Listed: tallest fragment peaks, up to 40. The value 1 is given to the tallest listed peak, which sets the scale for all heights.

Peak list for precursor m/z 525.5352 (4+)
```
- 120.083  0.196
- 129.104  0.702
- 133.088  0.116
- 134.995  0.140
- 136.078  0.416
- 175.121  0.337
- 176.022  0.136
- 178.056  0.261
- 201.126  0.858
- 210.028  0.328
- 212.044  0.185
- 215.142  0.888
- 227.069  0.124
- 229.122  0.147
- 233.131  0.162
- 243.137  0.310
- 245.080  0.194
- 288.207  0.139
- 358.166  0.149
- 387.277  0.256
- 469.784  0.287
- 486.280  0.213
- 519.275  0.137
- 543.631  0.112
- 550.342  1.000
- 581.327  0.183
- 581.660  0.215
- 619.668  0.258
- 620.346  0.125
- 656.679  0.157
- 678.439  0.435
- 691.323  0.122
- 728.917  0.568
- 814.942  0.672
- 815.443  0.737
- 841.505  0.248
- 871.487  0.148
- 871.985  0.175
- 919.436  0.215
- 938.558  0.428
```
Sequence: LEDLGDQRYAPYKYVLR - probable
Monoisotopic mass: 2098.0847 Da; Precursor error: +12.8 ppm; Matched intensity: 77%; Bond coverage: 11 of 16; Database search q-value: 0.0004; Protein: Inositol 1,4,5-trisphosphate-gated calcium channel ITPR2 (Itpr2, Q9Z329); Organism: Mus musculus; Order taken from the database: L1-E2, G5-D6, Q7-A10
Fragment matches:
```
- 120.083  0.196 n/a
- 129.104  0.702 n/a
- 133.088  0.116 n/a
- 134.995  0.140 n/a
- 136.078  0.416 immonium Y
- 175.121  0.337 y_1
- 176.022  0.136 n/a
- 178.056  0.261 n/a
- 201.126  0.858 DL-CO internal
- 210.028  0.328 n/a
- 212.044  0.185 n/a
- 215.142  0.888 a_2
- 227.069  0.124 ED-H2O internal
- 229.122  0.147 DL internal
- 233.131  0.162 n/a
- 243.137  0.310 b_2
- 245.080  0.194 ED internal
- 288.207  0.139 y_2
- 358.166  0.149 b_3
- 387.277  0.256 y_3
- 469.784  0.287 y_7²⁺
- 486.280  0.213 y_11³⁺
- 519.275  0.137 QRYA internal
- 543.631  0.112 y_13³⁺
- 550.342  1.000 y_4
- 581.327  0.183 y_14³⁺
- 581.660  0.215 y_14³⁺ isotope
- 619.668  0.258 y_15³⁺
- 620.346  0.125 n/a
- 656.679  0.157 n/a
- 678.439  0.435 y_5
- 691.323  0.122 n/a
- 728.917  0.568 y_11²⁺
- 814.942  0.672 y_13²⁺
- 815.443  0.737 y_13²⁺ isotope
- 841.505  0.248 y_6
- 871.487  0.148 y_14²⁺
- 871.985  0.175 y_14²⁺ isotope
- 919.436  0.215 n/a
- 938.558  0.428 y_7
```

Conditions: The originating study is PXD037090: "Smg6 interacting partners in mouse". The sample under study is from Mus musculus. Proteins were subjected to digestion with trypsin. Instrument = LTQ Orbitrap Elite; fragmentation = HCD.